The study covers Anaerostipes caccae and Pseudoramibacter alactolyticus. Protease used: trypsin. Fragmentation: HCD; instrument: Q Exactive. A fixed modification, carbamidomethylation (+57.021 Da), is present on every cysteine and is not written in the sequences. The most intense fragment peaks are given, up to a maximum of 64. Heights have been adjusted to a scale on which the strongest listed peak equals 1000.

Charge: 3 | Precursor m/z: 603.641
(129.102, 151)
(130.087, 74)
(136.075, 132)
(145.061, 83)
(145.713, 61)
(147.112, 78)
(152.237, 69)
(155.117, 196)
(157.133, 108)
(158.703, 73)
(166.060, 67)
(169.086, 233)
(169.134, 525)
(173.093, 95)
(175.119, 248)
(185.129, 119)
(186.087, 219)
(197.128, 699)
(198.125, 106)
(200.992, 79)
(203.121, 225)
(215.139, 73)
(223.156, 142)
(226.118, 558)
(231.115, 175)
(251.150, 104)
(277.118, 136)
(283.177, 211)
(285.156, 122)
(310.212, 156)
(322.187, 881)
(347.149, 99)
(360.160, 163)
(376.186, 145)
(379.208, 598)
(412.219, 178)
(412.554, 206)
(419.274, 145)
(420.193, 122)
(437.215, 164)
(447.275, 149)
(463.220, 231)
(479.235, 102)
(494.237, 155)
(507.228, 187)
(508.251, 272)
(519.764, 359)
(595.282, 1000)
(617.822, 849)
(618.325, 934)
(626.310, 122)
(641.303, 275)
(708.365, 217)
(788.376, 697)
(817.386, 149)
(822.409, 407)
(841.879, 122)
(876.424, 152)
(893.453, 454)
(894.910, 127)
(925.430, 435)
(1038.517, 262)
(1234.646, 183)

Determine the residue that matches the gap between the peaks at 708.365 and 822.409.
A gap of 114.044 fits asparagine (N), residue mass 114.043.

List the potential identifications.
VMEFVGPGVANLSADFR, 99%

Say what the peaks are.
175.119 y1+
203.121 a2+
231.115 b2+
285.156 internal VAN
322.187 y2+
360.160 b3+
376.186 internal EFV
420.193 y3-NH3+
437.215 y3+
479.235 a4+
507.228 b4+
508.251 y4+
595.282 y5+
708.365 y6+
817.386 b8+
822.409 y7+
876.424 y8-NH3+
893.453 y8+